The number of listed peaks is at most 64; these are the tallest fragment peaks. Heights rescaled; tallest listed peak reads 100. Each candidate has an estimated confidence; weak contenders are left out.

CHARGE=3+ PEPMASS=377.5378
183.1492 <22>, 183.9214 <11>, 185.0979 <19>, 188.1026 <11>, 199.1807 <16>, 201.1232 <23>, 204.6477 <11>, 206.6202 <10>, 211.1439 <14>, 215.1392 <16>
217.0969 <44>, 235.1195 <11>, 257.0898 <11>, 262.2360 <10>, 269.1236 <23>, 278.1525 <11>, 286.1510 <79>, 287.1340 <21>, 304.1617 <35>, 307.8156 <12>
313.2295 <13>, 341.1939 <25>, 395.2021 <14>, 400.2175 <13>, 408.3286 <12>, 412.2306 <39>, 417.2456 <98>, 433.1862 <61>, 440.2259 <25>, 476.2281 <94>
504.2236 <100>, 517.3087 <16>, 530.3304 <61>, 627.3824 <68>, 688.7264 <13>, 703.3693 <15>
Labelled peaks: 504.2236 = b4 | 417.2456 = y3 | 476.2281 = a4 | 286.1510 = b2 | 627.3824 = y5 | 433.1862 = b3 | 530.3304 = y4 | 217.0969 = b3^2 | 304.1617 = y2 | 440.2259 = b4-64 | 269.1236 = b2-17 | 183.1492 = internal PL-28 | 287.1340 = y2-17 | 211.1439 = internal PL | 400.2175 = y3-17
Best candidate: REM[Oxidation]APLIER
Confidence: 0.99
Calculated mass: 1129.5914 Da
Error: +0.2 ppm
Intensity explained: 71%
Organism: Chlorobaculum tepidum

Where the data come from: The sample under study is from Chlorobaculum tepidum TLS. Sample conditions: material: extracellular sulfur globules; time: 20 hours post incubation. The protein sample was treated with trypsin for digestion. Fragmentation used: HCD.